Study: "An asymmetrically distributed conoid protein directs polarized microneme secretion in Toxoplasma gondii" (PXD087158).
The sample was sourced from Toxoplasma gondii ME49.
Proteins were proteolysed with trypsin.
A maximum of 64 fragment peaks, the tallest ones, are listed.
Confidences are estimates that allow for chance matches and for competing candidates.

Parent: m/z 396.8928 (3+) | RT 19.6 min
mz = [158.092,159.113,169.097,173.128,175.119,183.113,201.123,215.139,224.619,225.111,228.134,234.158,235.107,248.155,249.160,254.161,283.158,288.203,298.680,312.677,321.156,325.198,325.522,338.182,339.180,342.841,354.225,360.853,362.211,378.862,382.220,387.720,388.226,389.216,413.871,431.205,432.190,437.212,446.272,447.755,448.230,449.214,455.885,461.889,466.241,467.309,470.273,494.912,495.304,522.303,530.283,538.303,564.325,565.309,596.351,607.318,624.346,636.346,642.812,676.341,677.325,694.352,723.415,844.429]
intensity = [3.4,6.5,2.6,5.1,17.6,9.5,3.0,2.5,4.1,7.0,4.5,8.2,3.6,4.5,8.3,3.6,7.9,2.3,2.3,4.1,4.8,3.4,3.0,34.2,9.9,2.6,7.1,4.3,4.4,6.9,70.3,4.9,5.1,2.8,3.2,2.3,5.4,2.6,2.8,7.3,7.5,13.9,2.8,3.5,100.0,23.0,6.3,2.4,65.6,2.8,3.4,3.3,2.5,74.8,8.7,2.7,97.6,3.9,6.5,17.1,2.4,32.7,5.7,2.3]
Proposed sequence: RPAGLEVQYR
P(correct): 0.90
Modified residues: none | Theoretical neutral mass: 1187.6411 Da | Error: +13.0 ppm | Explained intensity: 80% | Source protein: STEEP1 domain-containing protein (TGME49_269410, S8EY60) | Organism: Toxoplasma gondii | Precursor neutral mass: 1187.657 Da
Assignments: 466.241 [y3], 624.346 [b6], 565.309 [y4], 382.220 [b4], 495.304 [b5], 338.182 [y2], 694.352 [y5], 467.309 [a5], 175.119 [y1], 676.341 [y5-H2O], 449.214 [y3-NH3], 596.351 [a6], 283.158 [y4²⁺], 448.230 [y3-H2O], 354.225 [a4], 225.111 [y3-NH3²⁺], 723.415 [b7], 321.156 [y2-NH3], 248.155 [b5²⁺], 228.134 [internal VQ], 362.211 [b7²⁺], 312.677 [b6²⁺], 254.161 [b2], 158.092 [y1-NH3], 325.198 [b3], 607.318 [b6-NH3], 169.097 [internal PA], 677.325 [y5-NH3]